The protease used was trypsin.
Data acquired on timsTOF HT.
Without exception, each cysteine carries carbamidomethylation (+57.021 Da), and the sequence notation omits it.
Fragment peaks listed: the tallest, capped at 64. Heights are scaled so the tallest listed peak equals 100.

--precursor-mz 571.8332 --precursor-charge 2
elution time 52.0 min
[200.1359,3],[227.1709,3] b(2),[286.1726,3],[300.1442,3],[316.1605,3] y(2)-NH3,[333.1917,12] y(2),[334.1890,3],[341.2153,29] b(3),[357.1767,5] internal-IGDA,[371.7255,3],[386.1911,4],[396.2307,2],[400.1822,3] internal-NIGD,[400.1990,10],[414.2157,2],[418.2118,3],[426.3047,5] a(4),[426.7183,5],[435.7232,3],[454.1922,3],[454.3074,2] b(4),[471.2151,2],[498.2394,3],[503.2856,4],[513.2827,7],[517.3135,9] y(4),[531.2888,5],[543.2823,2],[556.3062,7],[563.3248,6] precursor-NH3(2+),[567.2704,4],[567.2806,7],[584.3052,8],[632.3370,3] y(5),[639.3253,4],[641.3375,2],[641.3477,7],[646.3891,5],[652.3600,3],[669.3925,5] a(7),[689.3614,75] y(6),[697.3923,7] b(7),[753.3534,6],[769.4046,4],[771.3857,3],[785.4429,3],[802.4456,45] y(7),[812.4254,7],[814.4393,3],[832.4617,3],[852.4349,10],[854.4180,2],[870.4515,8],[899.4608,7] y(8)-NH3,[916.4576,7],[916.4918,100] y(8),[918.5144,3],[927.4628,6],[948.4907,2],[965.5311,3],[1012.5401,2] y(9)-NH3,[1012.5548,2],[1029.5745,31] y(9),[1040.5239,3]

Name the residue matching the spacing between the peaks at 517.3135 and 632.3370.
Difference 115.0235, in line with aspartate (D) (residue mass 115.0269).

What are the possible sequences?
1) IINIGDAIWK, probability 99%

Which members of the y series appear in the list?
y2, y4, y5, y6, y7, y8 and y9.

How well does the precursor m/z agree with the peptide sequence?
Against the calculated m/z of 571.8320, the error is +2.0 ppm.

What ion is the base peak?
Ion: y(8). m/z: 916.4918. Corresponds to the last 8 residues (NIGDAIWK), charge 1+.